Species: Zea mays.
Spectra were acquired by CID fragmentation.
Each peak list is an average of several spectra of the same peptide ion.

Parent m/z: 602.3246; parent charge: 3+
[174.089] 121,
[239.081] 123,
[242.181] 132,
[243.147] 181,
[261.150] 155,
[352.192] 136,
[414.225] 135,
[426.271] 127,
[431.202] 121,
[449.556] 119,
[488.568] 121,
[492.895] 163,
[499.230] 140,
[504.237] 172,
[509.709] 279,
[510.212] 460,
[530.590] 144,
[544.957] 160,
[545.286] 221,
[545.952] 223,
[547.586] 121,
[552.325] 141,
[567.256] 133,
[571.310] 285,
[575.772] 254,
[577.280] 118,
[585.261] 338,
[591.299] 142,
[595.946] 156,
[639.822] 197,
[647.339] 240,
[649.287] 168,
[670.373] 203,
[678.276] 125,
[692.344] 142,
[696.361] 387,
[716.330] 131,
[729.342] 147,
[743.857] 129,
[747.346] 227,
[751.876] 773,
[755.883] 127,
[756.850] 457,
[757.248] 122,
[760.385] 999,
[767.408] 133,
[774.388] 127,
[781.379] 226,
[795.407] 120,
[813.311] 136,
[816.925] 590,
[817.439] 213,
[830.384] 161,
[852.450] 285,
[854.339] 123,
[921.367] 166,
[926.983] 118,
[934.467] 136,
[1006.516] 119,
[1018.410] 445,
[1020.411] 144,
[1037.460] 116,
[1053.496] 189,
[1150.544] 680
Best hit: TALQLKPQDYSLWNK, probability 99%
Intensity explained: 41%
Cleavages seen: 9 of 14
Order taken from the database: Q8-Y10, S11-W13, N14-K15
Interpreted peaks:
261.150: y2
647.339: y5
1053.496: y8
1150.544: y9
575.772: y9^2
639.822: y10^2
696.361: y11^2
760.385: y12^2
816.925: y13^2
544.957: y13^3
852.450: y14^2
414.225: b4
567.256: y9-NH3^2
751.876: y12-NH3^2
426.271: ALQL internal
545.286: y13^3 M+1
817.439: y13^2 M+1